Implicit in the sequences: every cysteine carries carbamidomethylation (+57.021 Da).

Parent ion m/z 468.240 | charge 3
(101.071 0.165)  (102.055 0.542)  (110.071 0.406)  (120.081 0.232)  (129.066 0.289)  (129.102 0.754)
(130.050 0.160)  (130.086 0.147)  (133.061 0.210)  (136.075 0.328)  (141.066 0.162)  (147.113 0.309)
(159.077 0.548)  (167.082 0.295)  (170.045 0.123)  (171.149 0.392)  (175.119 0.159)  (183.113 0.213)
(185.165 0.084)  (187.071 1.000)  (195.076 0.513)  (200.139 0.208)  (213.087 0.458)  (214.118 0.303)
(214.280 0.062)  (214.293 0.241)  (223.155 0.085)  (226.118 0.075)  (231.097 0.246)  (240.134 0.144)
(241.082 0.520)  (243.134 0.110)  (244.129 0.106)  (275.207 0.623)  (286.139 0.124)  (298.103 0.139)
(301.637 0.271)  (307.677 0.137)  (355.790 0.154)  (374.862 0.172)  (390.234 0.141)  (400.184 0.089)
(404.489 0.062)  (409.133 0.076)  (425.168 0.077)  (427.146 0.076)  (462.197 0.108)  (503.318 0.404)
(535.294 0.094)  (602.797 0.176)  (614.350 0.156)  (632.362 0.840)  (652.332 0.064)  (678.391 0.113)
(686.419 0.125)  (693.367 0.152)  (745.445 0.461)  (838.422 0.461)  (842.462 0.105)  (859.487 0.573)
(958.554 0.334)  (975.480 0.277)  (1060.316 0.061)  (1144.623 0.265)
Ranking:
1. EEGEVNIELDKK (prob. 0.99)
Chemical formula: C59H99N15O24; Intensity explained: 43%; Bonds covered: 9 of 11
Fragment matches:
- 632.362: y5+
- 129.102: y1-H2O+
- 275.207: y2+
- 859.487: y7+
- 102.055: a1+
- 241.082: b2-H2O+
- 745.445: y6+
- 503.318: y4+
- 958.554: y8+
- 147.113: y1+
- 1144.623: y10+
- 231.097: a2+
- 614.350: y5-H2O+
- 130.086: y1-NH3+
- 390.234: y3+
- 298.103: b3-H2O+
- 307.677: y5-H2O++
- 286.139: internal GEV
- 842.462: y7-NH3+
- 535.294: y9-H2O++
- 400.184: internal GEVN
- 427.146: b4-H2O+

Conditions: The protease here was trypsin. Measured on Q Exactive HF-X. Fragments with a clear isotope pattern were recalculated as singly charged ions.